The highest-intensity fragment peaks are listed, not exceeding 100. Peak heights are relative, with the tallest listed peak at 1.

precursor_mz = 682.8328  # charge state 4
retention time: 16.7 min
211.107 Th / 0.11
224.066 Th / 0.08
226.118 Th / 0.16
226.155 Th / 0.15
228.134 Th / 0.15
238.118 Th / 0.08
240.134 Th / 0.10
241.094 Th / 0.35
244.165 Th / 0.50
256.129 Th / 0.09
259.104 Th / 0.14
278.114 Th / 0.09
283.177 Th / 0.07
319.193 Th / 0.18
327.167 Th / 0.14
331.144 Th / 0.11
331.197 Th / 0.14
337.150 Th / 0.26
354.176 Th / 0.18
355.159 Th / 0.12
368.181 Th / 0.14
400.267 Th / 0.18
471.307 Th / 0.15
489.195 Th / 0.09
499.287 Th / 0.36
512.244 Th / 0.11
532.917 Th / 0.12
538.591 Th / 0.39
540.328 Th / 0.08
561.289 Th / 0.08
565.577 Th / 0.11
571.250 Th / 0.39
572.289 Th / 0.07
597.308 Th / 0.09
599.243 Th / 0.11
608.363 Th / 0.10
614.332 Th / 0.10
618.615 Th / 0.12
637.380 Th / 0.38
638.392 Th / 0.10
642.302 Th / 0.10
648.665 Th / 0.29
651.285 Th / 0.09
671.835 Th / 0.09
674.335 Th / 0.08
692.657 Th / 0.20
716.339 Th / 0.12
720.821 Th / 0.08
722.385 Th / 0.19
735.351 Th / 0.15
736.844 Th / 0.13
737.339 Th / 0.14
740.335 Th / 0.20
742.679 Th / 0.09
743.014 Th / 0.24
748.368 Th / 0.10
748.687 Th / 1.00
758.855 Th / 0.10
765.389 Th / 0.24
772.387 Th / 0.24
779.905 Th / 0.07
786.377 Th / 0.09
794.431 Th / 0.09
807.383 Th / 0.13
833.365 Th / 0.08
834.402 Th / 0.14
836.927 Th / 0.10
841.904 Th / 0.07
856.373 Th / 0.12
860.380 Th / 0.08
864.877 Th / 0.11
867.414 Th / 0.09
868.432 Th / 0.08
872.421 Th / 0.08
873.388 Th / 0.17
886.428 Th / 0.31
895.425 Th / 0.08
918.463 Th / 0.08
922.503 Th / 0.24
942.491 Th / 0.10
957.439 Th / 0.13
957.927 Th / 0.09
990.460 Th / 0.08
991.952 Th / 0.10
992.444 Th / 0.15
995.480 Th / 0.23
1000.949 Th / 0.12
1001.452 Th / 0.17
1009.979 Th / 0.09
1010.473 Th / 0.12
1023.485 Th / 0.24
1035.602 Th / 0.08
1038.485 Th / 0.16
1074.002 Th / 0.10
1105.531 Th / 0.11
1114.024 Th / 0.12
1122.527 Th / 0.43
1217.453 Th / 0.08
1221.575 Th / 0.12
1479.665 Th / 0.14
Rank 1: INGSIPAGPKQE(cam)PC(cam)AQHNGSEPASPK
Confidence in the match: 0.60
Other candidates: INGSIPAGPK(cam)QEPC(cam)AQHNGSEPASPK, 0.30
Observed mass: 2727.302 Da
Matched peaks for the first candidate: 211.107 = b(2)-NH3+, 226.118 = internal PAG, 226.155 = y(2)-H2O+, 228.134 = b(2)+, 238.118 = internal PAS-H2O, 241.094 = internal NGS-H2O, 244.165 = y(2)+, 256.129 = internal PAS, 259.104 = internal NGS, 283.177 = internal GPK, 331.197 = y(3)+, 354.176 = b(4)-H2O+, 355.159 = b(4)-NH3+, 499.287 = y(5)+, 512.244 = y(10)++, 692.657 = y(19)+++, 716.339 = y(20)+++, 740.335 = y(14)++, 748.687 = y(21)+++, 772.387 = y(8)+, 786.377 = y(22)+++, 833.365 = y(15)++, 834.402 = y(24)+++, 872.421 = y(25)+++, 886.428 = y(9)+, 1001.452 = y(18)-NH3++, 1009.979 = y(18)++, 1010.473 = y(18)++ 13C, 1023.485 = y(10)+, 1038.485 = y(19)++, 1074.002 = y(20)++, 1114.024 = y(21)-NH3++, 1122.527 = y(21)++, 1479.665 = y(14)+

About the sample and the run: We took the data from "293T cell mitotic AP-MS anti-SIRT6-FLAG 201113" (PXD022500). Sampled organism(s): Homo sapiens. Experimental condition: strain: HEK293T; material: cells; treatment: paclitaxel (mitotic arrest); time: mitosis; medium: DMEM with 10% fetal bovine serum; extract: anti-FLAG immunoprecipitation, in-gel digest. Digestion protease: trypsin. Instrument: Q Exactive HF, HCD.